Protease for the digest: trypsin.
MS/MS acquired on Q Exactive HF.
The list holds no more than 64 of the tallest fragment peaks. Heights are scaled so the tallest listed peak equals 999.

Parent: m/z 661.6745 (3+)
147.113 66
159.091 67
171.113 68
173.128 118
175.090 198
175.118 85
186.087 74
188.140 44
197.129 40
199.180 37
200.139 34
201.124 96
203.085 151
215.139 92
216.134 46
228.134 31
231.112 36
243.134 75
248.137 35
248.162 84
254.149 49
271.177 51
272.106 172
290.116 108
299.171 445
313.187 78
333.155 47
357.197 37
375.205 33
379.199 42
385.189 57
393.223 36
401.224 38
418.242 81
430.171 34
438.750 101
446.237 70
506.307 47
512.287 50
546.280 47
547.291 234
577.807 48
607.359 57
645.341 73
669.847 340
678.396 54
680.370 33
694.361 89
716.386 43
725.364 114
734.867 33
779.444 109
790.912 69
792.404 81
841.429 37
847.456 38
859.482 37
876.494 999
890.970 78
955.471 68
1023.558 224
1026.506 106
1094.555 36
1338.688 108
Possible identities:
1. MASILEPSKANFFPAMTK [99%]
Mods: none
Theoretical neutral mass: 1982.0005 Da
Precursor mass error: +0.6 ppm
Bond coverage: 13 of 17
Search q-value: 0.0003
Peak annotations:
147.113 66 y1
159.091 67 ?
171.113 68 ?
173.128 118 ?
175.090 198 a2
175.118 85 ?
186.087 74 ?
188.140 44 ?
197.129 40 ?
199.180 37 ?
200.139 34 ?
201.124 96 ?
203.085 151 b2
215.139 92 ?
216.134 46 ?
228.134 31 ?
231.112 36 ?
243.134 75 ?
248.137 35 ?
248.162 84 y2
254.149 49 ?
271.177 51 ?
272.106 172 b3-H2O
290.116 108 b3
299.171 445 ?
313.187 78 internal PSK
333.155 47 internal ANF
357.197 37 ?
375.205 33 ?
379.199 42 y3
385.189 57 b4-H2O
393.223 36 ?
401.224 38 ?
418.242 81 ?
430.171 34 ?
438.750 101 ?
446.237 70 ?
506.307 47 ?
512.287 50 ?
546.280 47 ?
547.291 234 y5
577.807 48 y10++
607.359 57 ?
645.341 73 internal PSKANF
669.847 340 y12++
678.396 54 ?
680.370 33 ?
694.361 89 y6
716.386 43 ?
725.364 114 y13-H2O++
734.867 33 ?
779.444 109 ?
790.912 69 y14++
792.404 81 ?
841.429 37 y7
847.456 38 y15++
859.482 37 ?
876.494 999 ?
890.970 78 y16++
955.471 68 y8
1023.558 224 ?
1026.506 106 y9
1094.555 36 ?
1338.688 108 y12